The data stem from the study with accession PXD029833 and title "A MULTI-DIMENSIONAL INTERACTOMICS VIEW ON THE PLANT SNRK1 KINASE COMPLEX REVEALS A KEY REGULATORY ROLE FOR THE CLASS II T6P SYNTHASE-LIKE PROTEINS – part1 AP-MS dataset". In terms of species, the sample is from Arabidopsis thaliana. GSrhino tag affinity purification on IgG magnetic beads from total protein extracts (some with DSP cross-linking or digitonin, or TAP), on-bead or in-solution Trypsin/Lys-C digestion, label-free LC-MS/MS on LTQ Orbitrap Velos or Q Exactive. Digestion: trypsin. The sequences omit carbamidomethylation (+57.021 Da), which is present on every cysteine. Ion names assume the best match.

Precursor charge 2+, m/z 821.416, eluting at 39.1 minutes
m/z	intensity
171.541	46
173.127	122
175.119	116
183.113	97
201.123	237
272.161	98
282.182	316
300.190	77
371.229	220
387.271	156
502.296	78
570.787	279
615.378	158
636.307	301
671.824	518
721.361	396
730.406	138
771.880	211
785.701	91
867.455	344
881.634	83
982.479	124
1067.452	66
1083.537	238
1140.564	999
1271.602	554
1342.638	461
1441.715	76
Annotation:
173.127	a2+
175.119	y1+
183.113	b2-H2O+
201.123	b2+
272.161	internal-TVA
282.182	b3-H2O+
300.190	b3+
371.229	b4+
387.271	y3+
502.296	y4+
570.787	y10++
615.378	y5+
636.307	y11++
671.824	y12++
721.361	y13++
730.406	y6+
771.880	y14++
867.455	y7+
982.479	y8+
1083.537	y9+
1140.564	y10+
1271.602	y11+
1342.638	y12+
1441.715	y13+
Peptide call: VTVAMGTDHDLDLVR
Certainty: 99%
Calculated monoisotopic mass: 1640.8192 Da
Matched intensity: 96%
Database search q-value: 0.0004
Measured neutral mass: 1640.817 Da